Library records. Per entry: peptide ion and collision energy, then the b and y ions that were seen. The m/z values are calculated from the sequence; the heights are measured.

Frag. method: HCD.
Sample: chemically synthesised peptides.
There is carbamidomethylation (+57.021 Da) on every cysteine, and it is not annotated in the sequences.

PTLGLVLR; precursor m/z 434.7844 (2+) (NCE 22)
mz:771.509 int:56 y7
mz:694.450 int:2 b7
mz:670.461 int:100 y6
mz:581.366 int:2 b6
mz:557.377 int:55 y5
mz:500.355 int:8 y4
mz:482.297 int:3 b5
mz:387.271 int:10 y3
mz:386.258 int:2 y7^2+
mz:369.213 int:4 b4
mz:335.734 int:2 y6^2+
mz:312.192 int:8 b3
mz:288.203 int:3 y2
mz:199.108 int:46 b2
mz:175.119 int:4 y1

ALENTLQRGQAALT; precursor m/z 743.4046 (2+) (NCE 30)
mz:1301.681 int:16 y12
mz:1253.660 int:79 b12
mz:1182.623 int:37 b11
mz:1172.638 int:29 y11
mz:1111.585 int:31 b10
mz:1058.595 int:15 y10
mz:983.527 int:10 b9
mz:957.548 int:27 y9
mz:926.505 int:22 b8
mz:844.464 int:32 y8
mz:770.404 int:5 b7
mz:716.405 int:19 y7
mz:642.346 int:10 b6
mz:627.333 int:32 b12^2+
mz:591.815 int:100 b11^2+
mz:556.296 int:61 b10^2+
mz:529.262 int:15 b5
mz:492.267 int:7 b9^2+
mz:463.756 int:4 b8^2+
mz:428.214 int:9 b4
mz:314.171 int:23 b3
mz:304.187 int:3 y3
mz:233.150 int:54 y2
mz:185.128 int:78 b2
mz:120.066 int:9 y1

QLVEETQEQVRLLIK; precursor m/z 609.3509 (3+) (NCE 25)
mz:849.493 int:6 y14^2+
mz:792.951 int:84 y13^2+
mz:743.417 int:100 y12^2+
mz:700.351 int:1 b6
mz:678.896 int:55 y11^2+
mz:614.375 int:41 y10^2+
mz:563.851 int:9 y9^2+
mz:499.821 int:5 y8^2+
mz:435.300 int:1 y7^2+
mz:341.218 int:5 b3
mz:260.197 int:3 y2
mz:242.150 int:13 b2
mz:147.113 int:7 y1

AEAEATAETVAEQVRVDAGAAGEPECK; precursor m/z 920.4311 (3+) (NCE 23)
mz:1280.103 int:1 y25^2+
mz:1244.585 int:1 y24^2+
mz:1180.063 int:4 y23^2+
mz:1144.545 int:6 y22^2+
mz:1094.021 int:6 y21^2+
mz:1058.502 int:5 y20^2+
mz:993.981 int:4 y19^2+
mz:943.457 int:2 y18^2+
mz:921.447 int:100 b18^2+
mz:893.923 int:4 y17^2+
mz:858.404 int:1 y16^2+
mz:573.251 int:1 b6
mz:533.239 int:2 y4
mz:401.167 int:1 b4
mz:272.124 int:3 b3
mz:201.087 int:4 b2

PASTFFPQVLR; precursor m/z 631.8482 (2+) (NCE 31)
mz:1165.636 int:35 y10
mz:1094.599 int:88 y9
mz:1007.567 int:32 y8
mz:906.520 int:58 y7
mz:759.451 int:64 y6
mz:651.314 int:7 b6
mz:612.383 int:100 y5
mz:515.330 int:3 y4
mz:504.245 int:9 b5
mz:387.271 int:3 y3
mz:357.177 int:9 b4
mz:306.695 int:2 y5^2+
mz:288.203 int:4 y2
mz:256.129 int:24 b3
mz:175.119 int:15 y1
mz:169.097 int:49 b2